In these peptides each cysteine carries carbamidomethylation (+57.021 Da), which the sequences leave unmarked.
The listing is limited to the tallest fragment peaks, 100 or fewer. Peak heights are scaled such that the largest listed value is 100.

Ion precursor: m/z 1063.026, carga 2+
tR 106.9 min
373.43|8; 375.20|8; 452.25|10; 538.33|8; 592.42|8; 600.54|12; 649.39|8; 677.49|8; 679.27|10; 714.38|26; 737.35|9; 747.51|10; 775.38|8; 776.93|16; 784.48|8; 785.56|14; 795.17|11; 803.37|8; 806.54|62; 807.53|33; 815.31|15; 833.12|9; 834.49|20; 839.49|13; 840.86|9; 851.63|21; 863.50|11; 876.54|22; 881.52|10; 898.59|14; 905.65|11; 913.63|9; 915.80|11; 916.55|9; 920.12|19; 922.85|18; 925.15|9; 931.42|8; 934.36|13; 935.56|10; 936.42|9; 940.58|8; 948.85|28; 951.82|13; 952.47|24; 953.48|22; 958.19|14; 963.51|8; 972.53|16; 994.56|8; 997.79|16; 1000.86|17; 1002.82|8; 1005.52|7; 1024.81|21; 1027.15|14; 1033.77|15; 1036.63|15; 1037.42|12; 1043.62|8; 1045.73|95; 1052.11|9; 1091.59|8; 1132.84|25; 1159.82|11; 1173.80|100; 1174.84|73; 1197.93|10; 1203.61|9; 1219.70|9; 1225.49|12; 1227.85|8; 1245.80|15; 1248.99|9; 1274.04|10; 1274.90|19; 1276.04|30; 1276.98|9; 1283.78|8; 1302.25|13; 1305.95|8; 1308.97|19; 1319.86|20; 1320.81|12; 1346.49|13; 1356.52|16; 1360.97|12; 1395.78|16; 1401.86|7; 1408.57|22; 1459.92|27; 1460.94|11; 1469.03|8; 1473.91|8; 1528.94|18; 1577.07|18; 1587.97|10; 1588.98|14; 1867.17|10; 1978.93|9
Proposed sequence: NEMYQGQTPQSFNINLLK
Confidence: 99%
Chemical formula: C93H145N25O30S; Explained intensity: 27%; From protein: Ribitol-5-phosphate cytidylyltransferase 1 (tarI1, Q99WW8); Location: 161-178; Measured neutral mass: 2124.037 Da; Residues whose order the peaks leave open: N1-M3, G6-Q7, P9-Q10, S11-F12, I14-N15
Interpreted peaks:
  373.43 y3
  600.54 y5
  714.38 y6
  948.85 y8
  1173.80 y10
  1274.90 y11
  1459.92 y13
  1587.97 y14
  375.20 b3
  538.33 b4
  851.63 b7
  952.47 b8
  1978.93 b17
  649.39 b5-NH3
  834.49 b7-NH3
  934.36 b8-H2O
  1174.84 y10 13C
  1460.94 y13 13C

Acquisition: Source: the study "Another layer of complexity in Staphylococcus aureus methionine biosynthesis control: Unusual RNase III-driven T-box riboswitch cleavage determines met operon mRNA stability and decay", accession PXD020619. The sample derives from Staphylococcus aureus subsp. aureus str. Newman. Enzymatic digestion was performed using trypsin. Fragmentation | CID. Fragment tolerance: 0.5 m/z.